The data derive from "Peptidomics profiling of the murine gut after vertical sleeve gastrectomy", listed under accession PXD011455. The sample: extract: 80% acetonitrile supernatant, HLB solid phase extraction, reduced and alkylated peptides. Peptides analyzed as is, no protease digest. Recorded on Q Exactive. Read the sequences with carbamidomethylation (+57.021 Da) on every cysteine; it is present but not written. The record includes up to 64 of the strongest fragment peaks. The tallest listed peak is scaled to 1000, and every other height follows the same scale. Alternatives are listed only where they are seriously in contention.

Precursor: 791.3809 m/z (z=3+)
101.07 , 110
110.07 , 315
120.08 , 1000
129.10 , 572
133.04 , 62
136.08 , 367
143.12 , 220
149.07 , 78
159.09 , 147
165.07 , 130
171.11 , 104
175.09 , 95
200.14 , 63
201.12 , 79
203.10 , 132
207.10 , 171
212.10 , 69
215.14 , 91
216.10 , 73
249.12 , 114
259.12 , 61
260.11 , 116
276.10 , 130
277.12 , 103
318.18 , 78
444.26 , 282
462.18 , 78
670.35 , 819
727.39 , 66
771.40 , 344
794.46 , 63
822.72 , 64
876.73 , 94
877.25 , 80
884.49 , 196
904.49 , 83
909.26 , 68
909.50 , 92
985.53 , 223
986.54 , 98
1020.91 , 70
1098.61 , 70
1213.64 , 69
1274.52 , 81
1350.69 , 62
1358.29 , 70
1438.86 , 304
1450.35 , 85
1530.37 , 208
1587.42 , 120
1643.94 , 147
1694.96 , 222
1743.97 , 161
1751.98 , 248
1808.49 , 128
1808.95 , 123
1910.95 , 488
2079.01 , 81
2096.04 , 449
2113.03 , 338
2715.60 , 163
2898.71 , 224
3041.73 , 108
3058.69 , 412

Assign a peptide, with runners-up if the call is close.
M(+15.99)QWGQFLDHDITLTPEPATR (98%)

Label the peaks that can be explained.
y4 444.26
y6 670.35
y7 771.40
y8 884.49
y9 985.53
y10 1098.61
y11 1213.64
y12 1350.69
y17 1910.95
b2 276.10
b3 462.18
b10 1274.52
y18-H2O 2079.01
b2-CH4SO 212.10
imm(Q) 101.07
imm(H) 110.07
imm(F) 120.08
imm(W) 159.09